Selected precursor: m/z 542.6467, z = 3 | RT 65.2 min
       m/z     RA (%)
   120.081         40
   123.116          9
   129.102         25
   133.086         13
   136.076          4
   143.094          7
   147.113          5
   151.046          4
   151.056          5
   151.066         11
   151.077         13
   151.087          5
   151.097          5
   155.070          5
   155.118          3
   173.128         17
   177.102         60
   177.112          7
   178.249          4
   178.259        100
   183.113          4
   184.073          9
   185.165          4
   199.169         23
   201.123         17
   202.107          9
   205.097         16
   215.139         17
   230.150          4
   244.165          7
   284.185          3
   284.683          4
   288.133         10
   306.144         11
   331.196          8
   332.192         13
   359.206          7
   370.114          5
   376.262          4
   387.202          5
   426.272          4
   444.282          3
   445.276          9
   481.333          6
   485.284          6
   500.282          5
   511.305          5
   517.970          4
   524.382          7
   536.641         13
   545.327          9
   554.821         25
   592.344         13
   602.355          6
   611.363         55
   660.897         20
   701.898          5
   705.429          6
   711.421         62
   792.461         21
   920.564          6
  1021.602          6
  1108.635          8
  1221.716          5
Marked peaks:
- 147.113: y1 +K
- 332.192: y3 +GQ
- 445.276: y4 +L
- 592.344: y5 +F
- 705.429: y6 +L
- 792.461: y7 +S
- 1021.602: y9 +TK
- 511.305: y9++
- 1108.635: y10 +S
- 554.821: y10++
- 1221.716: y11 +L
- 611.363: y11++
- 660.897: y12++ +V
- 711.421: y13++ +T
- 205.097: b2 +GF
- 306.144: b3 +T
- 129.102: y1-H2O
- 602.355: y11-H2O++
- 288.133: b3-H2O
- 387.202: b4-H2O
- 500.282: b5-H2O
- 177.102: a2
- 536.641: precursor-H2O+++
- 173.128: int(TV-CO)
- 183.113: int(TV-H2O)
- 201.123: int(TV)
- 230.150: int(TK)
- 120.081: immonium F
Match: GFTVLSTKSLFLGQK
Confidence: near certain, 99%
Modifications: none | Formula: C76H124N18O21 | Monoisotopic mass: 1624.9188 Da | Precursor mass error: -0.4 ppm | Share of listed intensity explained: 58% | Bonds covered: 11 of 14 | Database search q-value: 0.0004 | Protein match: Core histone macro-H2A.1 (MACROH2A1, O75367) | Protein's organism: Homo sapiens | Measured neutral mass: 1624.918 Da | Order not shown by the fragments: G1-F2, T7-K8, G13-Q14

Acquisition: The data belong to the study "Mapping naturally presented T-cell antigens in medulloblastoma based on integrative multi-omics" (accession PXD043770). Taxonomy: Homo sapiens. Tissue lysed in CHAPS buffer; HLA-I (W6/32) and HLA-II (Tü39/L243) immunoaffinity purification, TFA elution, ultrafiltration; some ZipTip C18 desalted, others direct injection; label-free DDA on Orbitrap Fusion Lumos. Conditions of this sample: material: brain tumor tissue; clinical group: medulloblastoma; extract: HLA class II immunoprecipitation (Tü39 and L243). No digest: the peptides were measured without adding a protease. Instrument and fragmentation method: Orbitrap Fusion Lumos, HCD.